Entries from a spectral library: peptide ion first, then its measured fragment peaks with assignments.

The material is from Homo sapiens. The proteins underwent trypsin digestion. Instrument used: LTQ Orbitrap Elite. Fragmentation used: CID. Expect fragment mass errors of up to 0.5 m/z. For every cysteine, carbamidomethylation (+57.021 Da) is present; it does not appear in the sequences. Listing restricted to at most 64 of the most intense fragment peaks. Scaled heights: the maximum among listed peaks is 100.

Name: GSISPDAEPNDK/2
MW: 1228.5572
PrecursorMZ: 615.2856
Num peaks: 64
175.24 7
200.97 8
240.27 21 b3-H2O
288.11 5
299.33 6
300.30 13
317.23 12 a4
327.17 18 b4-H2O
345.18 44 b4
346.10 7
359.12 6 y3-NH3
424.59 7
443.41 39 y8++
473.25 54 y4
474.22 11 y4 isotope
486.92 59 y9++
513.24 6
522.84 6
527.79 10
533.38 5
534.52 7
536.22 5
543.49 30 y10++
554.28 7
555.39 13
557.01 6
559.44 7
560.40 5
561.32 5
562.29 7
566.41 7
570.59 10
571.41 7
572.34 9
573.72 7
574.83 7
576.57 12
577.44 8
578.58 7
579.84 28
581.32 14
582.62 32
584.13 28
585.13 6
585.80 11
586.84 12 y11++
587.47 5
588.63 28
590.05 5
591.40 9
592.25 7
593.26 7
662.65 6
673.56 6
693.39 6
739.41 16 b8-H2O
757.36 35 b8
758.56 7
885.48 100 y8
886.48 42 y8 isotope
887.67 17
972.60 35 y9
973.55 12 y9 isotope
974.69 5
Match confidence: 99%

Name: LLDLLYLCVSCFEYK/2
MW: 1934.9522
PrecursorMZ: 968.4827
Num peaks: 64
310.24 21 y2
342.26 13 b3
439.14 12 y3
455.47 15 b4
568.45 26 b5
586.31 35 y4
730.85 13
731.49 39 b6
732.52 23 b6 isotope
746.33 99 y5
747.48 17 y5 isotope
826.82 22
833.42 100 y6
834.42 36 y6 isotope
844.55 65 b7
845.59 41 b7 isotope
876.76 12
878.07 12
883.76 13
907.55 15
912.29 13 y14++
919.82 12
923.62 13
926.37 21
930.37 25
931.47 13
932.56 37 y7
933.48 72
934.40 18
937.28 17
938.43 23
942.27 15
945.04 14
990.36 16
1004.67 14 b8
1005.55 13
1016.49 14
1030.42 14
1052.68 20
1057.09 14
1061.05 12
1063.55 17
1068.63 15
1071.48 12
1085.32 15
1092.51 89 y8
1093.49 62 y8 isotope
1094.50 20
1102.81 14
1103.80 58 b9
1104.89 23 b9 isotope
1190.72 58 b10
1191.90 37 b10 isotope
1205.75 61 y9
1206.59 36 y9 isotope
1350.92 14
1368.69 43 y10
1369.78 33 y10 isotope
1498.04 15
1498.88 14
1627.02 31 b13
1628.10 20 b13 isotope
1789.87 14 b14
1791.05 29
Match confidence: 99%